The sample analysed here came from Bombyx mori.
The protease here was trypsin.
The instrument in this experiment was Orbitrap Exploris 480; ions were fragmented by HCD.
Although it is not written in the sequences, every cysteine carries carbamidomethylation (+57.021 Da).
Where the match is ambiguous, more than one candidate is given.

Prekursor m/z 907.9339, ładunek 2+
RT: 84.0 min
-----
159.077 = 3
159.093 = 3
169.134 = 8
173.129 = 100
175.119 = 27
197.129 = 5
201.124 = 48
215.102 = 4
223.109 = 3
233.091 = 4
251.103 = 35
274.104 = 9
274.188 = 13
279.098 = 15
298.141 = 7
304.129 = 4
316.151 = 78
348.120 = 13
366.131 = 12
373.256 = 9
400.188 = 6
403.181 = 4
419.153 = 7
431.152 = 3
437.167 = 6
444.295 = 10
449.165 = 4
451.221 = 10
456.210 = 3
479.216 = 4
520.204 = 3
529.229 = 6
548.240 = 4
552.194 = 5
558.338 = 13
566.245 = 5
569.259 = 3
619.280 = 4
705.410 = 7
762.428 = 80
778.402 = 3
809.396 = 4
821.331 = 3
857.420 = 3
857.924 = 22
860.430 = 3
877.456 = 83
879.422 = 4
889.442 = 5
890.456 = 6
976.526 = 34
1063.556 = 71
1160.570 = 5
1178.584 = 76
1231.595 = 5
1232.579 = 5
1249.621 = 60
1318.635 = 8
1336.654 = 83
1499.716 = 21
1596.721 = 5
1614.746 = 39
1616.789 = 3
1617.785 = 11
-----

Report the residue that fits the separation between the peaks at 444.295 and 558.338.
They sit 114.043 apart, and that matches asparagine (N) (residue mass 114.043).

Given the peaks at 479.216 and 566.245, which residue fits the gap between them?
Peak-to-peak difference 87.029; matches serine (S), residue mass 87.032.

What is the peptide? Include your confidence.
TVDYSADSVN(deam)GFNAVVR (confidence 0.99)

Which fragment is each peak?
- a2, 173.129
- y8, 877.456
- y13, 1336.654
- y7, 762.428
- b3, 316.151
- y11, 1178.584
- y10, 1063.556
- y12, 1249.621
- b2, 201.124
- y15, 1614.746
- internal YS, 251.103
- y9, 976.526
- y1, 175.119
- y14, 1499.716
- internal DY, 279.098
- y5, 558.338
- y2, 274.188
- internal DYS-H2O, 348.120
- internal DYS, 366.131
- y4, 444.295
- a4, 451.221
- y3, 373.256
- internal SAD, 274.104
- y13-H2O, 1318.635
- y6, 705.410
- b3-H2O, 298.141
- internal DYSA, 437.167
- b5, 566.245
- y11-H2O, 1160.570
- y15-H2O, 1596.721
- b5-H2O, 548.240
- internal VD, 215.102
- internal YS-H2O, 233.091
- b6-H2O, 619.280
- b4, 479.216
- y8-NH3, 860.430
- b8-H2O, 821.331
- internal SA, 159.077
- internal YS-CO, 223.109

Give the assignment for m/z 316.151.
The peak at m/z 316.151 comes from b3, that is, the first 3 residues (TVD), charge 1+.

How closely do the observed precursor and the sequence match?
A theoretical m/z of 907.9314 puts the error at +2.7 ppm.

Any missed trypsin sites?
No site was missed.

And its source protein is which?
Putative cuticle protein (BmorCPR70, C0H6R2), residues 86 to 102.